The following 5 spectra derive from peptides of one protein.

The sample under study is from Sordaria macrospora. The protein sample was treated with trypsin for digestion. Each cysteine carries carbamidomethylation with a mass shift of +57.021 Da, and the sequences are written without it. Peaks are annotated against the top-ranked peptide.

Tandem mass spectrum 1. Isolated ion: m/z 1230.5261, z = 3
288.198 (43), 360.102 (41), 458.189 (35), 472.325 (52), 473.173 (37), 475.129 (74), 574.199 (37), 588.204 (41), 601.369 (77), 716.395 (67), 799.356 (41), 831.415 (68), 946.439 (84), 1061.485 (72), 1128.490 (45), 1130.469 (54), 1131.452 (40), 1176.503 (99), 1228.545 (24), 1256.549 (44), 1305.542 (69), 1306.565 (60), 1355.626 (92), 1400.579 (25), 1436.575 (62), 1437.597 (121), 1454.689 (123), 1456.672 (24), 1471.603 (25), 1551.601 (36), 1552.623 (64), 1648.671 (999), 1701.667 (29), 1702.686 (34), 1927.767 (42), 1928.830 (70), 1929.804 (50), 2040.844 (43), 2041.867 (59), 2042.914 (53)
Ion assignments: 288.198 y2 +IR, 472.325 y4 +AI, 601.369 y5 +E, 716.395 y6 +D, 831.415 y7 +D, 946.439 y8 +D, 1061.485 y9 +D, 1176.503 y10 +D, 1305.542 y11 +E, 1436.575 y12 +M, 1551.601 y13 +D, 1648.671 y14 +P, 458.189 b4, 799.356 b8, 1256.549 b12, 1355.626 b13 +V, 1454.689 b14 +V, 1928.830 b18, 2041.867 b19 +I, 1701.667 b31 2+, 1437.597 y25-NH3 2+, 360.102 DED internal, 473.173 PDME internal, 475.129 DEDD internal
Sequence: NIDDAGNVGDREVVDEDDIPDMEDDDDDEAIIR - firm, 99%

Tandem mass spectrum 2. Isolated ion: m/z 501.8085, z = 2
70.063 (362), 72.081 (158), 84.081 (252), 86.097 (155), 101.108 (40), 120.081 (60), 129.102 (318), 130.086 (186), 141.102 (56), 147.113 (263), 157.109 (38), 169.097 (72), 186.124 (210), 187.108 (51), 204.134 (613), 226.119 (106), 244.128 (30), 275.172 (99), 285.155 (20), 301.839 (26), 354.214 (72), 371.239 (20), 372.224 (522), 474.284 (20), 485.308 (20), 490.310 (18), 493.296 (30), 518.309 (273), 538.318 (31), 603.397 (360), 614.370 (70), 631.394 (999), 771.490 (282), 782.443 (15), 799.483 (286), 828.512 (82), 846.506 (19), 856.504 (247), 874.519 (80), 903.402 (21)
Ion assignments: 147.113 y1 +K, 204.134 y2 +G, 275.172 y3 +A, 372.224 y4 +P, 485.308 y5 +L, 846.506 y8 +LTF, 371.239 b3 +RLT, 518.309 b4 +F, 631.394 b5 +L, 799.483 b7 +PA, 856.504 b8 +G, 129.102 y1-H2O, 130.086 y1-NH3, 186.124 y2-H2O, 187.108 y2-NH3, 354.214 b3-NH3, 614.370 b5-NH3, 603.397 a5, 771.490 a7, 828.512 a8, 493.296 parent-NH3 2+, 141.102 PA-CO internal, 169.097 PA internal, 226.119 PAG internal, 70.063 Imm-P, 84.081 Imm-K-NH3, 86.097 Imm-L/I, 101.108 Imm-K, 120.081 Imm-F
Sequence: RLTFLPAGK - firm, 99%

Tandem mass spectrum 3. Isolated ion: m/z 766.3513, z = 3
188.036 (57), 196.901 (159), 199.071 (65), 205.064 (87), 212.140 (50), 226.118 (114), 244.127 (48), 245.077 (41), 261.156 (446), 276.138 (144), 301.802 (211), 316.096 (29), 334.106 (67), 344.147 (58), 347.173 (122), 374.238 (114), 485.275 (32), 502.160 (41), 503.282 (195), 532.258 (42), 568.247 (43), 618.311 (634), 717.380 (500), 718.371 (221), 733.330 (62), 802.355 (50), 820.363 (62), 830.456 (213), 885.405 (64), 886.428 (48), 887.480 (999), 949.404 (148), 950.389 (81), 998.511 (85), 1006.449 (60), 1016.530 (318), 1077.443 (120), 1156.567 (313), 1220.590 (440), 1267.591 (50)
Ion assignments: 261.156 y2 +NK, 374.238 y3 +I, 503.282 y4 +E, 618.311 y5 +D, 717.380 y6 +V, 830.456 y7 +L, 887.480 y8 +G, 1016.530 y9 +E, 1220.590 y11 +GM[Oxidation], 276.138 b2 +M[Oxidation]K, 347.173 b3 +A, 532.258 b5 +GQ, 733.330 b8 +GSG, 820.363 b9 +S, 949.404 b10 +E, 1077.443 b11 +Q, 244.127 y2-NH3, 485.275 y4-H2O, 998.511 y9-H2O, 212.140 b2-CH4SO, 802.355 b9-H2O, 885.405 b10-CH4SO, 205.064 GM[Oxidation] internal, 245.077 DE internal, 316.096 GM[Oxidation]E-H2O internal, 334.106 GM[Oxidation]E internal, 344.147 VDE internal
Sequence: M[Oxidation]KAGQGSGSEQGM[Oxidation]EGLVDEINK - firm, 99%

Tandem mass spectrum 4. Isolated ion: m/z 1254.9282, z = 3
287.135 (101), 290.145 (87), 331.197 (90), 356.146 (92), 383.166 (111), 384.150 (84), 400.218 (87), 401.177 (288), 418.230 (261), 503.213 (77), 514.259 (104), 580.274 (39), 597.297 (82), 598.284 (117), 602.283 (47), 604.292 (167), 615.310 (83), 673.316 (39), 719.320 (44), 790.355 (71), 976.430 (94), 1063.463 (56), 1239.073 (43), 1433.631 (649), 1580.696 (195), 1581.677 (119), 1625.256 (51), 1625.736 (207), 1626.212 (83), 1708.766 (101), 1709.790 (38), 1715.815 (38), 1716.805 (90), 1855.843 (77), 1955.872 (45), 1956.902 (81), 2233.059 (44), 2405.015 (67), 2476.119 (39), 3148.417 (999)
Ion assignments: 331.197 y3 +PSK, 418.230 y4 +S, 604.292 y6 +AD, 719.320 y7 +D, 790.355 y8 +A, 976.430 y9 +W, 1063.463 y10 +S, 1433.631 y13 +PSW, 1580.696 y14 +F, 1708.766 y15 +K, 1855.843 y16 +F, 1956.902 y17 +T, 2233.059 y19 +YL, 2476.119 y22 +AGD, 3148.417 y28, 1625.256 y29 2+ +T, 401.177 b4, 514.259 b5 +I, 615.310 b6 +T, 1716.805 b31 2+, 400.218 y4-H2O, 383.166 b4-H2O, 384.150 b4-NH3, 597.297 b6-H2O, 598.284 b6-NH3, 287.135 TGQ internal, 356.146 PEE internal, 503.213 PEEF internal, 602.283 PEEFV internal, 673.316 PEEFVA internal
Sequence: NTGQITPEEFVAAGDYLTFKFPSWSWADADSPSK - firm, 99%

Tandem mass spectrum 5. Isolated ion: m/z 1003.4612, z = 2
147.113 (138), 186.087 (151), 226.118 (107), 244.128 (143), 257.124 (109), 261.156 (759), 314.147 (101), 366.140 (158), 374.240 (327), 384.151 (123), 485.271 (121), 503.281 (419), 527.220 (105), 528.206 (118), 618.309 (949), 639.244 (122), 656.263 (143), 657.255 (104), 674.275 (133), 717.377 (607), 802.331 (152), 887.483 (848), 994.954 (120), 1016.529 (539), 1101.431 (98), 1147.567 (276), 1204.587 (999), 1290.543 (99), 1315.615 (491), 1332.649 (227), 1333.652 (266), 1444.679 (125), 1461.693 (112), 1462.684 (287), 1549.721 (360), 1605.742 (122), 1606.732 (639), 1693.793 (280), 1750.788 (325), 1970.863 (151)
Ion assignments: 147.113 y1 +K, 261.156 y2 +N, 374.240 y3 +I, 503.281 y4 +E, 618.309 y5 +D, 717.377 y6 +V, 887.483 y8 +GL, 1016.529 y9 +E, 1147.567 y10 +M, 1204.587 y11 +G, 1332.649 y12 +Q, 1461.693 y13 +E, 1605.742 y15 +GS, 257.124 b3 +AGQ, 314.147 b4 +G, 674.275 b8, 802.331 b9 +Q, 244.128 y2-NH3, 485.271 y4-H2O, 1315.615 y12-NH3, 384.151 b5-NH3, 527.220 b7-H2O, 528.206 b7-NH3, 656.263 b8-H2O, 1101.431 b12-H2O, 994.954 parent-NH3 2+, 186.087 GQ internal, 1333.652 y12 isotope
Sequence: AGQGSGSEQGMEGLVDEINK - firm, 99%

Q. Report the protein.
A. Autophagy-related protein 3 (SMACR_05399, A0A8S8ZMV5).

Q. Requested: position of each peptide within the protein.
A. NTGQITPEEFVAAGDYLTFKFPSWSWADADSPSK (26-59), RLTFLPAGK (60-68), NIDDAGNVGDREVVDEDDIPDMEDDDDDEAIIR (128-160), MKAGQGSGSEQGMEGLVDEINK (262-283), AGQGSGSEQGMEGLVDEINK (264-283).

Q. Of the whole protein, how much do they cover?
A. That is 98 of 346 residues, so 28%.